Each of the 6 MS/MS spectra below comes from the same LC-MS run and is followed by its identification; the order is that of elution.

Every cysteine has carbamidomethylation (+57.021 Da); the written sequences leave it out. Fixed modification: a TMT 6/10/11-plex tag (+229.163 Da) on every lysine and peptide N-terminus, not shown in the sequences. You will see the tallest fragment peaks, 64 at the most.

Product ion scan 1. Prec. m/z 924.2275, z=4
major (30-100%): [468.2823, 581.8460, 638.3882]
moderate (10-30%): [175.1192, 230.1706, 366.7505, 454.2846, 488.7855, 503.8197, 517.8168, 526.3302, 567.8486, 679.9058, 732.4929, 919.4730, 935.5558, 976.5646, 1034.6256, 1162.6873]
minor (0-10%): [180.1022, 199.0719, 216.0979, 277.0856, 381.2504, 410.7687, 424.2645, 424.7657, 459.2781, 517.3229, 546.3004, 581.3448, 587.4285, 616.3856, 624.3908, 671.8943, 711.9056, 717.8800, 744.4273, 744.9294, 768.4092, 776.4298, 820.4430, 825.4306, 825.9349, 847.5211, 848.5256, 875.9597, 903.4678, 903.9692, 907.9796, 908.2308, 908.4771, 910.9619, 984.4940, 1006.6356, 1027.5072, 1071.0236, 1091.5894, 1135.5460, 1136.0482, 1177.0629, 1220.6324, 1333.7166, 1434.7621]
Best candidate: KSSSSVQLM[+15.9949]ESSESTNTTIEDEDTKVR as its M+2 isotope
Probability correct: 0.99
Chemical formula: C143[13C]12H262N37[15N]3O60S | Taxon: Mus musculus | Neutral mass: 3692.881 Da (M+2 peak)
Marked peaks: y1 = 175.1192; int(TN) = 216.0979; whole tag = 230.1706; int(M[+15.9949]E) = 277.0856; y4++ = 366.7505; b3++ = 381.2504; y5++ = 424.2645; b4++ = 424.7657; b5-H2O++ = 459.2781; b5++ = 468.2823; y6++ = 488.7855; b6++ = 517.8168; y7++ = 546.3004; b7++ = 581.8460; b1 = 587.4285; b8++ = 638.3882; b9++ = 711.9056; y10++ = 717.8800; y4 = 732.4929; y11++ = 768.4092; b10++ = 776.4298; y12++ = 825.4306; y12++ iso1 = 825.9349; y5 = 847.5211; b4 = 848.5256; y13++ = 875.9597; y14-NH3++ = 910.9619; y14++ = 919.4730; b5 = 935.5558; y6 = 976.5646; a6 = 1006.6356; y16++ = 1027.5072; b6 = 1034.6256; y17++ = 1071.0236; y7 = 1091.5894; y18++ = 1135.5460; y18++ iso1 = 1136.0482; b7 = 1162.6873; y8 = 1220.6324; y9 = 1333.7166; y10 = 1434.7621

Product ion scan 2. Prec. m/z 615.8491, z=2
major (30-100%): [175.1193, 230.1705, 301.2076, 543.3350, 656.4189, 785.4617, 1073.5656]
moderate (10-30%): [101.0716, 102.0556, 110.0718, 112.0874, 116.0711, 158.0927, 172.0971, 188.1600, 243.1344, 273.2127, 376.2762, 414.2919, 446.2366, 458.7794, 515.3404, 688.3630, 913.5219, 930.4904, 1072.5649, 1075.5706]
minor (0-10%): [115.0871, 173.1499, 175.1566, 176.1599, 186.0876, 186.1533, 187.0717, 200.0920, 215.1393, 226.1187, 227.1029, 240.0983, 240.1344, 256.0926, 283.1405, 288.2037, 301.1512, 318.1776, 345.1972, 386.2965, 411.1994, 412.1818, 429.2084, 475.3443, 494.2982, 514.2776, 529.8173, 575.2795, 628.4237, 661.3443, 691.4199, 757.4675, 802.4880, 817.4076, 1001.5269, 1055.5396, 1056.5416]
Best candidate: ALELEQE[+14.0157]R
Probability correct: 0.90
Chemical formula: C50[13C]4H92N13[15N]O18 | Neutral mass: 1229.684 Da
Marked peaks: Imm-Q = 101.0716; Imm-E = 102.0556; Imm-R-NH3 = 112.0874; y1-NH3 = 158.0927; y1 = 175.1193; int(LE-CO) = 215.1393; whole tag = 230.1705; int(LE) = 243.1344; a1 = 273.2127; y2-NH3 = 301.1512; b1 = 301.2076; y2 = 318.1776; a2 = 386.2965; b2 = 414.2919; y3-NH3 = 429.2084; y3 = 446.2366; a3 = 515.3404; b3 = 543.3350; y4 = 575.2795; a4 = 628.4237; b4 = 656.4189; y5 = 688.3630; a5 = 757.4675; b5 = 785.4617; y6 = 817.4076; b6 = 913.5219; y7 = 930.4904

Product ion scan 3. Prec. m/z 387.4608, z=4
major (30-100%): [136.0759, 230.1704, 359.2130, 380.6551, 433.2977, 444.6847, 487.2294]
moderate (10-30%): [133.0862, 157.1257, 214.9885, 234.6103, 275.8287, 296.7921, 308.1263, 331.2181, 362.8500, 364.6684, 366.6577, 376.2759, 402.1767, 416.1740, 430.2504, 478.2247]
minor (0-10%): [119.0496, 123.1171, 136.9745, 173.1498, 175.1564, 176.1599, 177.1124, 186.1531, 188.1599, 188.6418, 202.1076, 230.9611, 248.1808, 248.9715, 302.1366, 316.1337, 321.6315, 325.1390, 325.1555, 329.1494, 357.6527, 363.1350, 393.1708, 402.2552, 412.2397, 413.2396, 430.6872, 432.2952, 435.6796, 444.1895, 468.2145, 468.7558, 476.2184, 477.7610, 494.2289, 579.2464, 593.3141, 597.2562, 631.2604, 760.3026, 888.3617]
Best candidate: EAYEAGLIGK, carrying a calcium ion in place of two protons (+37.947 Da) at an undetermined site
Probability correct: 0.90
Taxon: Mus musculus | Neutral mass: 1545.814 Da
Marked peaks: Imm-Y = 136.0759; y1++ = 188.6418; whole tag = 230.1704; a1 = 331.2181; b1 = 359.2130; y1 = 376.2759; a2 = 402.2552; b2-H2O = 412.2397; b2 = 430.2504; y2 = 433.2977; y7-H2O++ = 468.7558; y7++ = 477.7610; b3 = 593.3141; b4 = 760.3026; b6 = 888.3617

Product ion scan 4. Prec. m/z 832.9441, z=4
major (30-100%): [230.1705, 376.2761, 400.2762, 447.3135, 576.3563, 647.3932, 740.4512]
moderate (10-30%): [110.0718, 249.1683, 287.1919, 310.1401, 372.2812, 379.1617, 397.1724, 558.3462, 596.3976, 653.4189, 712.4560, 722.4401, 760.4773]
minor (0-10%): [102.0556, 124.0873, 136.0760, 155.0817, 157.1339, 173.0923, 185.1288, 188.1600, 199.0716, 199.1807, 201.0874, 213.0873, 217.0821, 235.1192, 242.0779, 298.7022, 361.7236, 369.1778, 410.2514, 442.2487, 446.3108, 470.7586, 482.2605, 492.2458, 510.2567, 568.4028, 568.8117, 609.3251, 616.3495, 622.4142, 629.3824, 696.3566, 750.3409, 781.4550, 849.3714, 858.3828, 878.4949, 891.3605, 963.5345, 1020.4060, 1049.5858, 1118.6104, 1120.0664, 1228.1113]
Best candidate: GLPVGSPPDSIVSPHHTSEDSELIAEAK as its M+1 isotope
Probability correct: 0.90
Chemical formula: C140[13C]8H237N35[15N]2O49 | Taxon: Mus musculus | Neutral mass: 3327.747 Da (M+1 peak)
Marked peaks: Imm-E = 102.0556; Imm-H = 110.0718; int(IA-CO) = 157.1339; int(AE-CO) = 173.0923; int(IA) = 185.1288; int(SE-H2O) = 199.0716; int(AE) = 201.0874; int(PD) = 213.0873; int(SE) = 217.0821; whole tag = 230.1705; int(PH) = 235.1192; b1 = 287.1919; int(PPD) = 310.1401; a2 = 372.2812; y1 = 376.2761; int(SPPD) = 397.1724; b2 = 400.2762; y2 = 447.3135; int(PPDSI) = 510.2567; y3-H2O = 558.3462; a4 = 568.4028; y3 = 576.3563; b4 = 596.3976; int(PPDSIV) = 609.3251; y4-H2O = 629.3824; y4 = 647.3932; b5 = 653.4189; a6 = 712.4560; b6-H2O = 722.4401; b6 = 740.4512; y5 = 760.4773; b9 = 1049.5858; b10-H2O = 1118.6104; b20++ = 1120.0664; b22++ = 1228.1113

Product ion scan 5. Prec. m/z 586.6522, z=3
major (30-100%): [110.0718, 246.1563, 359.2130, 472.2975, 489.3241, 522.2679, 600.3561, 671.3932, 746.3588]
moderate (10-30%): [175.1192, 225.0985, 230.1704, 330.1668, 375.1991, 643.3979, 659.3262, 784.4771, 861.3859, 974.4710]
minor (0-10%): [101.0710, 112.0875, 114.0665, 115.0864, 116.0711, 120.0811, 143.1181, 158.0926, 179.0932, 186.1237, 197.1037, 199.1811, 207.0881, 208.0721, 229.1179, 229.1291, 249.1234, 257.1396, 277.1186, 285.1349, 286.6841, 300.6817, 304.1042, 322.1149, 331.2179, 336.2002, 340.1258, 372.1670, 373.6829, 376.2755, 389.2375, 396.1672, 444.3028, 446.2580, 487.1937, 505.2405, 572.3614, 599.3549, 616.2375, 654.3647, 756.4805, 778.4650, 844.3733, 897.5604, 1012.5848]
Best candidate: ELQALIDSHFEAR
Probability correct: 0.99
Chemical formula: C75[13C]4H125N20[15N]O24 | Taxon: Mus musculus | Neutral mass: 1756.935 Da | Peptide ends: one end was not made by the enzyme
Marked peaks: Imm-Q = 101.0710; Imm-H = 110.0718; Imm-R-NH3 = 112.0875; Imm-F = 120.0811; y1-NH3 = 158.0926; y1 = 175.1192; int(SH-CO) = 197.1037; int(SH-H2O) = 207.0881; int(SH) = 225.0985; int(ID) = 229.1179; y2-NH3 = 229.1291; whole tag = 230.1704; y2 = 246.1563; int(FE-CO) = 249.1234; int(HF-CO) = 257.1396; int(FE) = 277.1186; int(HF) = 285.1349; int(DSH-H2O) = 322.1149; y5++ = 330.1668; a1 = 331.2179; int(DSH) = 340.1258; b1 = 359.2130; int(SHF) = 372.1670; y6++ = 373.6829; y3 = 375.1991; a2 = 444.3028; b2 = 472.2975; int(DSHF) = 487.1937; y4-NH3 = 505.2405; y4 = 522.2679; a3 = 572.3614; b3 = 600.3561; a4 = 643.3979; b4-NH3 = 654.3647; y5 = 659.3262; b4 = 671.3932; y6 = 746.3588; a5 = 756.4805; b5 = 784.4771; y7 = 861.3859; b6 = 897.5604; y8 = 974.4710; b7 = 1012.5848

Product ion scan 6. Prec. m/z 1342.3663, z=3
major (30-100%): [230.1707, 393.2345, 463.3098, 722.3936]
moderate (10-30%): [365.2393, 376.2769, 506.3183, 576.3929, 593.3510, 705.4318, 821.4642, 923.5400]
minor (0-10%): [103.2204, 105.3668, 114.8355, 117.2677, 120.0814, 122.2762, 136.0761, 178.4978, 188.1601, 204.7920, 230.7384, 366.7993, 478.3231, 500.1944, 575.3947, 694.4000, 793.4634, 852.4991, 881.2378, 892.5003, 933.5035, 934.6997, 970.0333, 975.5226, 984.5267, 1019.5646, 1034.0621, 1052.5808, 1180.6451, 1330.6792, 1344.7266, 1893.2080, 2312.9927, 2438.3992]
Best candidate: YLSEVASGENKQTTVSNSQQAYQEAFEISK as its M+1 isotope
Probability correct: 0.90
Chemical formula: C167[13C]12H282N41[15N]3O60 | Taxon: Mus musculus | Neutral mass: 4024.077 Da (M+1 peak)
Marked peaks: Imm-F = 120.0814; Imm-Y = 136.0761; whole tag = 230.1707; a1 = 365.2393; y1 = 376.2769; b1 = 393.2345; y2 = 463.3098; a2 = 478.3231; b2 = 506.3183; y3 = 576.3929; b3 = 593.3510; a4 = 694.4000; y4 = 705.4318; b4 = 722.3936; a5 = 793.4634; b5 = 821.4642; y5 = 852.4991; b6 = 892.5003; y6 = 923.5400; b13++ = 933.5035; b14-NH3++ = 975.5226; y7 = 1052.5808; y8 = 1180.6451

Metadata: Source species: Mus musculus. Sample conditions: strain: C57BL/6 background; material: tibialis anterior muscle; health: mixed: healthy and Duchenne muscular dystrophy models; time: 16 weeks of age; multiplexed genotypes: wild type, mdx, mdx52 (3 mice each); fraction: IEF fraction 49. Digestion was done with trypsin. Setup: Q Exactive, HCD.